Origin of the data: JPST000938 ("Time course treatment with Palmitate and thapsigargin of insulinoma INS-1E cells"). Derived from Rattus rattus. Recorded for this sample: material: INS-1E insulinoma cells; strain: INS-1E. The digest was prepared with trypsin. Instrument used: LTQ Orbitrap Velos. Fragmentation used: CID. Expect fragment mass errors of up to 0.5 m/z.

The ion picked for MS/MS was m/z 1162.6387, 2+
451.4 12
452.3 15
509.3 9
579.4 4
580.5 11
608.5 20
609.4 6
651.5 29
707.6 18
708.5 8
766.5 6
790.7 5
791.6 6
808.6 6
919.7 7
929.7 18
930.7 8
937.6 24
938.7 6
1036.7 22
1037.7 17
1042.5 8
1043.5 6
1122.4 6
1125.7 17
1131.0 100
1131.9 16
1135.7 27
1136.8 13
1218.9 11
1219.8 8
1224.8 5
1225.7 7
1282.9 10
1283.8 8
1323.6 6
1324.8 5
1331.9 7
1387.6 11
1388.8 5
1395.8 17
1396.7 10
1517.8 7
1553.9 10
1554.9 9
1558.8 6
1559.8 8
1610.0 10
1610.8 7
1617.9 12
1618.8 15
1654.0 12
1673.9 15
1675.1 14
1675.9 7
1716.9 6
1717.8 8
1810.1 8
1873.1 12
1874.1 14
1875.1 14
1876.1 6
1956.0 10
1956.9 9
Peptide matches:
* (itraq8)-FGVVTEVVM(ox)IYDAEK(itraq8) (99%)
Modifications: an iTRAQ 8-plex tag on the N-terminus, oxidation on M9 and an iTRAQ 8-plex tag on K15
Formula: C92[13C]14H170N22[15N]2O31S
Error: +1.4 ppm
Share of listed intensity explained: 59%
Cleavages seen: 13 of 14
Peak labels:
651.5,y3+
1135.7,b8+
937.6,b6+
1036.7,b7+
608.5,b3+
707.6,b4+
929.7,y5+
1037.7,b7+ isotope
1395.8,b10+
1673.9,b12+
452.3,b1+
1618.8,y11+ isotope
1675.1,b12+ isotope
1136.8,b8+ isotope
1873.1,y14+
451.4,y1+
1617.9,y11+
580.5,y2+ or a3+
1387.6,y9+
1396.7,b10+ isotope
1282.9,b9+
509.3,b2+
930.7,y5+ isotope
1042.5,y6+
1717.8,y12+ isotope
1283.8,b9+ isotope
708.5,b4+ isotope
919.7,b6-H2O+
938.7,b6+ isotope
808.6,b5+
1043.5,y6+ isotope
609.4,b3+ isotope
1716.9,y12+
766.5,y4+
791.6,b5-NH3+
1558.8,b11+
790.7,b5-H2O+
1388.8,y9+ isotope